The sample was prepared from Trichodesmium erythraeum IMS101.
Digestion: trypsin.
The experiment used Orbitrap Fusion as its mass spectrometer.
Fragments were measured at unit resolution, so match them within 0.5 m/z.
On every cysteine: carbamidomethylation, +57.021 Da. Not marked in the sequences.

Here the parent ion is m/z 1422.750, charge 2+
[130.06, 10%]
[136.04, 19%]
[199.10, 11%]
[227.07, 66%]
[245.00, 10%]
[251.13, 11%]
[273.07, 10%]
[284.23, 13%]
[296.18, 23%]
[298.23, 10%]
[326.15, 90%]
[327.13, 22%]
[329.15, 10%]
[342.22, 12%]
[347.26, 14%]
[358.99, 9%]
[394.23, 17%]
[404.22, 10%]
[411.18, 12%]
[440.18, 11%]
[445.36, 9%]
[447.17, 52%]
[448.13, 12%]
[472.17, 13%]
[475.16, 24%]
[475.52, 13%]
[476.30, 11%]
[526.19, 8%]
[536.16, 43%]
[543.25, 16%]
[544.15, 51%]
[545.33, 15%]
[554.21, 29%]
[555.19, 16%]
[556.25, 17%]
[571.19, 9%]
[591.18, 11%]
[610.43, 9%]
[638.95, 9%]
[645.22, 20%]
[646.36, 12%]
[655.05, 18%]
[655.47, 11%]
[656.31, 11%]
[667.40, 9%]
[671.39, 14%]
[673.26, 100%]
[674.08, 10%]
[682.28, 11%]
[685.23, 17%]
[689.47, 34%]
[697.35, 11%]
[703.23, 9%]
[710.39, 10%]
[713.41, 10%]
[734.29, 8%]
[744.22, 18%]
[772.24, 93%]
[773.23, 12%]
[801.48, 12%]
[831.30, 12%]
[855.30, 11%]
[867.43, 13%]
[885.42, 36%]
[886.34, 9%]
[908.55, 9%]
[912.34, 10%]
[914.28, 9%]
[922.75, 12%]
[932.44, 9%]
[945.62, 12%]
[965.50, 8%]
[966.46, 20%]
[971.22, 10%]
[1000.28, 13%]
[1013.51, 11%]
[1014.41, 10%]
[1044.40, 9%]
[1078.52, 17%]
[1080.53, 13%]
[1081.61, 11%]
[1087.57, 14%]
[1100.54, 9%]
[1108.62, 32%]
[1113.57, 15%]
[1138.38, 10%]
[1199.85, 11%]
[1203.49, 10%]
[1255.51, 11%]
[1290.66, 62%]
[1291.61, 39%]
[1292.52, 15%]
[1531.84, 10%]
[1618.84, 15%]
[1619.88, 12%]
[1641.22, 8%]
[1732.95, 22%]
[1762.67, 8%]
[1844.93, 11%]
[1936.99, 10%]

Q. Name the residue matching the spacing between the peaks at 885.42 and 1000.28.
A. The gap amounts to 114.86; the matching residue is aspartate (D) at residue mass 115.03.

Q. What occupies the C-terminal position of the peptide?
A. Lysine, K.

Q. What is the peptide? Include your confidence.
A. [-17.0265]-QGYDPEVIDLISLKPLDFETIGASIK
How sure: 99%

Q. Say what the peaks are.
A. 130.06: y1-NH3, 136.04: immonium Y, 347.26: y3, 447.17: b4, 448.13: b4 isotope, 475.16: y5, 526.19: b5-H2O, 544.15: b5, 545.33: b5 isotope, 645.22: a6, 671.39: y7-H2O, 673.26: b6, 674.08: b6 isotope, 689.47: y7, 744.22: a7, 772.24: b7, 773.23: b7 isotope, 867.43: b8-H2O, 885.42: b8, 886.34: b8 isotope, 965.50: y9, 1000.28: b9, 1080.53: y10, 1081.61: y10 isotope, 1113.57: b10, 1199.85: y22++, 1290.66: y12, 1291.61: y12 isotope, 1531.84: y14, 1618.84: y15, 1619.88: y15 isotope, 1844.93: y17